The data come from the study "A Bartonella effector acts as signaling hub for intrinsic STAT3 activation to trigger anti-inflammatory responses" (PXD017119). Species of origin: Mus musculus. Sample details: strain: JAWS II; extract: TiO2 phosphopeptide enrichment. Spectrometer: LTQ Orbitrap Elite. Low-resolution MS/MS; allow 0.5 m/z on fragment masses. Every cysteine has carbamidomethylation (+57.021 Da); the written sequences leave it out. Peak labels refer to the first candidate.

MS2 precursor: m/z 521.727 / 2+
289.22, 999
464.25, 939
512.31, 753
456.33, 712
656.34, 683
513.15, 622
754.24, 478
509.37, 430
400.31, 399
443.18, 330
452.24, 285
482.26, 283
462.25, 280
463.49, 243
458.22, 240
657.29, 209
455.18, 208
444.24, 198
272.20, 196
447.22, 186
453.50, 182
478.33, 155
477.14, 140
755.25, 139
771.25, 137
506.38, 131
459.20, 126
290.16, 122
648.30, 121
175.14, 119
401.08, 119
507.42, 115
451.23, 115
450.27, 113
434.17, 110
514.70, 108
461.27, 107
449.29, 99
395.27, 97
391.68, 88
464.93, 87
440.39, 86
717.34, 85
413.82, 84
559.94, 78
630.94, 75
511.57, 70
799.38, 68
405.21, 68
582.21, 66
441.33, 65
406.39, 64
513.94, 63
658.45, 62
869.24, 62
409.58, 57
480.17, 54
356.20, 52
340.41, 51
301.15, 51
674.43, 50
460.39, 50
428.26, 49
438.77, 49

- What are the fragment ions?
  175.14 is y(1) | 289.22 is y(2) | 648.30 is y(5) | 395.27 is b(3) | 754.24 is b(6) | 717.34 is y(6)-H3PO4 | 656.34 is b(6)-H3PO4 | 512.31 is p-H2O^2 | 657.29 is b(6)-H3PO4 iso1 | 755.25 is b(6) iso1

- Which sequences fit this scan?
  ARS(ph)FPDNR - almost certain

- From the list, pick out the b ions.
  b3 and b6.

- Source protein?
  Mitogen-activated protein kinase kinase kinase 3 (Map3k3, Q61084), residues 248 to 255.

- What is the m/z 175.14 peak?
  Peak m/z 175.14 -> y(1): the last residue (R), charge 1+.

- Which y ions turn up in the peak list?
  y1, y2 and y5.